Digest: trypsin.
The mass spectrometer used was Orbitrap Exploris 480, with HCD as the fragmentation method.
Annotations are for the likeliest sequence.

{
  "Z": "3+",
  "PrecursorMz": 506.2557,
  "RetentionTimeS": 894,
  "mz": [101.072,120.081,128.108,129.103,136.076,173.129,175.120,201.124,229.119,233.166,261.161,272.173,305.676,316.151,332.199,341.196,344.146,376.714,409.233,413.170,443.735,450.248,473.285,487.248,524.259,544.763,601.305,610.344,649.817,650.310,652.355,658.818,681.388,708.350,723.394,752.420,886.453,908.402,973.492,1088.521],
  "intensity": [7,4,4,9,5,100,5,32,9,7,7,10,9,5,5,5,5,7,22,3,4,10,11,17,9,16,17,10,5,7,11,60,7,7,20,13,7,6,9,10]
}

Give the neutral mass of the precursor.
Taking the proton mass 1.00728 off the m/z and then multiplying by 3 gives 1515.745 Da.

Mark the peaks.
175.120 is y1 +R, 272.173 is y2 +P, 409.233 is y3 +H, 524.259 is y4 +D, 652.355 is y5 +K, 723.394 is y6 +A, 886.453 is y7 +Y, 443.735 is y7(2+), 973.492 is y8 +S, 487.248 is y8(2+), 1088.521 is y9 +D, 544.763 is y9(2+), 601.305 is y10(2+) +L, 658.818 is y11(2+) +D, 708.350 is y12(2+) +V, 201.124 is b2 +TV, 316.151 is b3 +D, 649.817 is y11-18(2+), 650.310 is y11-17(2+), 173.129 is a2, 229.119 is internal DL, 344.146 is internal DLD, 136.076 is imm Y

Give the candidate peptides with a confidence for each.
TVDLDSYAKDHPR [0.99]
Likely co-fragmented peptide: LFAAHGLAGR, 2+, precursor 506.79. Ions: 261.161 is b2, 332.199 is b3, 473.285 is y5, 610.344 is y6, 752.420 is y8